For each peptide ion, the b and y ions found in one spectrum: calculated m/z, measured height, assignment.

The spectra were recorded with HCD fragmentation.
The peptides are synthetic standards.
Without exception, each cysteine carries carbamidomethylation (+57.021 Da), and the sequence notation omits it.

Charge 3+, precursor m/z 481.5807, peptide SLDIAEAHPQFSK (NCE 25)
147.113	25	y1
201.123	335	b2
234.145	25	y2
316.150	114	b3
372.195	3	y6 2+
381.213	15	y3
407.714	28	y7 2+
472.235	44	y8 2+
507.754	340	y9 2+
509.272	5	y4
564.296	187	y10 2+
606.325	161	y5
621.809	999	y11 2+
678.351	24	y12 2+
743.383	54	y6
814.421	51	y7
943.463	42	y8
1014.500	65	y9

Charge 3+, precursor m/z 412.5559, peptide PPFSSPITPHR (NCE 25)
156.593	10	y2 2+
175.119	83	y1
195.113	6	b2
205.119	236	y3 2+
255.643	116	y4 2+
312.178	66	y2
342.181	20	b3
360.711	50	y6 2+
404.227	16	y7 2+
409.231	999	y3
429.213	21	b4
510.278	612	y4
516.245	569	b5
569.804	44	y10 2+
613.298	37	b6
623.362	51	y5
720.415	20	y6
726.382	364	b7
827.430	48	b8
894.479	20	y8

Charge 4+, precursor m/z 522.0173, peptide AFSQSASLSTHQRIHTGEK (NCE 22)
147.113	39	y1
219.113	222	b2
306.145	19	b3
431.893	19	y11 3+
469.588	30	y12 3+
484.767	32	y8 2+
498.599	35	y13 3+
551.281	158	b15 3+
551.289	158	y15 3+
593.975	71	y16 3+
603.821	28	y10 2+
622.985	999	y17 3+
646.985	24	b18 3+
647.337	106	y11 2+
672.008	123	y18 3+
703.879	44	y12 2+
747.395	57	y13 2+
782.913	67	y14 2+
826.419	316	b15 2+
826.429	316	y15 2+

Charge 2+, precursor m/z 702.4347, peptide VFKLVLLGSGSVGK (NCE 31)
147.113	129	y1
204.134	246	y2
247.144	308	b2
303.203	64	y3
375.239	163	b3
447.256	50	y5
488.323	666	b4
534.288	122	y6
587.392	257	b5
591.310	840	y7
652.900	139	y13 2+
700.476	173	b6
704.394	612	y8
813.560	194	b7
817.478	999	y9
916.546	851	y10
1029.630	680	y11

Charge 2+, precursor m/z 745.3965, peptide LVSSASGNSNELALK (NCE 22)
147.113	370	y1
213.160	30	b2
260.197	422	y2
300.192	21	b3
331.234	462	y3
444.318	193	y4
458.261	173	b5
516.770	72	y10 2+
545.293	182	b6
573.361	61	y5
595.804	50	y12 2+
602.314	74	b7
639.320	24	y13 2+
687.404	149	y6
688.854	25	y14 2+
716.357	63	b8
774.436	270	y7
803.389	90	b9
888.479	298	y8
917.432	38	b10
945.500	951	y9
1032.532	999	y10
1046.475	122	b11
1159.559	139	b12
1230.596	106	b13
1343.680	104	b14

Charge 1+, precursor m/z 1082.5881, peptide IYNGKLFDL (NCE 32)
277.155	351	b2
391.198	268	b3
448.219	224	b4
576.314	450	b5
635.376	139	y5
689.398	999	b6
692.398	170	y6
806.441	195	y7
836.466	314	b7
951.493	225	b8
969.504	78	y8

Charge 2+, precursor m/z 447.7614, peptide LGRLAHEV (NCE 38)
118.086	166	y1
171.113	29	b2
324.701	744	b6 2+
327.214	383	b3
384.188	109	y3
389.222	204	b7 2+
391.219	15	y7 2+
440.298	184	b4
455.225	19	y4
511.335	999	b5
568.309	14	y5
648.394	696	b6
724.410	12	y6
777.437	39	b7
781.432	95	y7